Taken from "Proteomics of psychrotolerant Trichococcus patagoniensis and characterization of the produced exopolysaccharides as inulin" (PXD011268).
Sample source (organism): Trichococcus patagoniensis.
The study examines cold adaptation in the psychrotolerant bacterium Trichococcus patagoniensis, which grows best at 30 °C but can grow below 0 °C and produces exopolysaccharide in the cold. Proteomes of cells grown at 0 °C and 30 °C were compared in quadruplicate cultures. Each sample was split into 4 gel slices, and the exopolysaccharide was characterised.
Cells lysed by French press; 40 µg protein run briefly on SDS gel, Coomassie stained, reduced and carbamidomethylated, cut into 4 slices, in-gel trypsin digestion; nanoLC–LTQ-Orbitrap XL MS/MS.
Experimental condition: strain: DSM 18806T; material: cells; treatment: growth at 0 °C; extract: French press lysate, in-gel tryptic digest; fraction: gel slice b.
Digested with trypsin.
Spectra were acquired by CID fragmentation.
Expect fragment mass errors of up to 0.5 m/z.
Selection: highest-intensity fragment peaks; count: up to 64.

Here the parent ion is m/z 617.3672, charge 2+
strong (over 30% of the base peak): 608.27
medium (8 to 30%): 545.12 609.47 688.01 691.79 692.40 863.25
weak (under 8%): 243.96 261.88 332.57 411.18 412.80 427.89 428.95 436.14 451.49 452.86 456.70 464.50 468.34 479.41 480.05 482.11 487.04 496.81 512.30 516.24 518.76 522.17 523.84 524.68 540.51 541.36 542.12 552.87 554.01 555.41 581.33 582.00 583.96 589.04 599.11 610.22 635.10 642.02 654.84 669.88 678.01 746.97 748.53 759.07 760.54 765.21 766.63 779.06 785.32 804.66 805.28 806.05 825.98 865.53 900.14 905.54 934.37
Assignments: y4 = 522.17; y5 = 635.10; y7 = 863.25; b5 = 599.11; b7-H2O = 765.21; p-H2O²⁺ = 608.27
Call: EIKDILAYLR (secure, 99%)
Mods: none; Chemical formula: C57H96N14O16; Monoisotopic mass: 1232.7129 Da; Error: +5.6 ppm; Bond coverage: 3 of 9; Organism: Trichococcus patagoniensis; Observed mass: 1232.720 Da; Order not fixed by the main ion series: E1-K3, D4-I5, A7-R10